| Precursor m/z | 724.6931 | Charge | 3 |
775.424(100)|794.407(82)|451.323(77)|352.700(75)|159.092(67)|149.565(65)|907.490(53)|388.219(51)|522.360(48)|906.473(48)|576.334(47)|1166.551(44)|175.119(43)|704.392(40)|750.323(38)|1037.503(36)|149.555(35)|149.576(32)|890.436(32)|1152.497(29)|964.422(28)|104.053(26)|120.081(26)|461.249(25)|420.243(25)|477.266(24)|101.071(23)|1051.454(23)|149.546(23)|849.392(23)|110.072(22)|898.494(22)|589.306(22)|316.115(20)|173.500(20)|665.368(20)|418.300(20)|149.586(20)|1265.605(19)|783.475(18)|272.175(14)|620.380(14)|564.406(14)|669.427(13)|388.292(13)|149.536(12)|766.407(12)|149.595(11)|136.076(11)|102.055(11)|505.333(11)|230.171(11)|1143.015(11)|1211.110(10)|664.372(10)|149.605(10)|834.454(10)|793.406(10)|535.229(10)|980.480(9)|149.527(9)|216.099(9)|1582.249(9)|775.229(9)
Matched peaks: 175.119 y1 +R; 535.229 y4 +MND; 750.323 y6 +SQ; 849.392 y7 +V; 964.422 y8 +D; 1051.454 y9 +S; 1152.497 y10 +T; 418.300 b1 +[+304.2071]-I; 505.333 b2 +S; 665.368 b3 +C[+57.0215]; 794.407 b4 +E; 907.490 b5 +L; 766.407 a4; 101.071 imm Q; 102.055 imm E; 104.053 imm M
Top candidate: [+304.2071]-ISC[+57.0215]ELLTSDVSQMNDR - 99%
Modifications: a TMTpro tag on the N-terminus and carbamidomethylation on C3
Theoretical neutral mass: 2171.0523 Da
Precursor error: +2.4 ppm
Cleavages seen: 12 of 15
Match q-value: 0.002
Stretches of unproven order: S11-Q12, M13-D15

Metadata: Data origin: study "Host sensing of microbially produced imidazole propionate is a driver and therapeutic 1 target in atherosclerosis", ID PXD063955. The sample was prepared from Mus musculus. Protease used: trypsin. Fragmentation by HCD; spectra measured on Orbitrap Fusion.